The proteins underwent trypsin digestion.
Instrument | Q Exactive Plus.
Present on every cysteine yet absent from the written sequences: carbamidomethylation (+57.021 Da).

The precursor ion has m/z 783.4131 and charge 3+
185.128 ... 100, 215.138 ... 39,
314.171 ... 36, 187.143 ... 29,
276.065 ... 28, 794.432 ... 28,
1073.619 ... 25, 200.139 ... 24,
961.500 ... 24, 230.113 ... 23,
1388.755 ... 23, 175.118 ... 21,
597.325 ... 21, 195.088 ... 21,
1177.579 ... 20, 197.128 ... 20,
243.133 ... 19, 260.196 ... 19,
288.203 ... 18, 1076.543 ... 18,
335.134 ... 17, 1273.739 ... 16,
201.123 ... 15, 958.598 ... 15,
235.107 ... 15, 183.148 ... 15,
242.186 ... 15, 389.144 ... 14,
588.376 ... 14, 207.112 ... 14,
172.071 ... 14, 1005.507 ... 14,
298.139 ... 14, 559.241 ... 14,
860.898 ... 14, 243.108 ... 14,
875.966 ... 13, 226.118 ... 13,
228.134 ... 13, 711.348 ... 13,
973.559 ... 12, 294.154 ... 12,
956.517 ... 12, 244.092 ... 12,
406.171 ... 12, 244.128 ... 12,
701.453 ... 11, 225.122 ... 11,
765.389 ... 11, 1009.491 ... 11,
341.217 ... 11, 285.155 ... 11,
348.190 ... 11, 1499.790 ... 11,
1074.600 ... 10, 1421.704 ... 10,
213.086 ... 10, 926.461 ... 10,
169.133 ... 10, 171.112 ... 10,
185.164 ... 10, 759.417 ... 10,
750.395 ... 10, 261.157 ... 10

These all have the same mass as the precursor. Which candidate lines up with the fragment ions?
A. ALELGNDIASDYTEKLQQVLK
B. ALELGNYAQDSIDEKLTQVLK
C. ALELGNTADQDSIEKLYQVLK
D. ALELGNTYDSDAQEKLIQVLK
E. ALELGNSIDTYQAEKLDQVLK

ALELGNYAQDSIDEKLTQVLK, listed as B. How many b and y ions match? 5 for A, 12 for B, 5 for C, 5 for D and 6 for E.

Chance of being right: 0.99
Peak identities:
185.128	b2
242.186	y2-H2O
260.196	y2
285.155	int(LGN)
314.171	b3
335.134	int(GNY)
341.217	int(QVL)
406.171	int(GNYA)
588.376	y5
701.453	y6
750.395	y13-NH3^2
794.432	y14^2
875.966	y15^2
958.598	y8
961.500	y17^2
1073.619	y9
1273.739	y11
1388.755	y12
1499.790	y13-NH3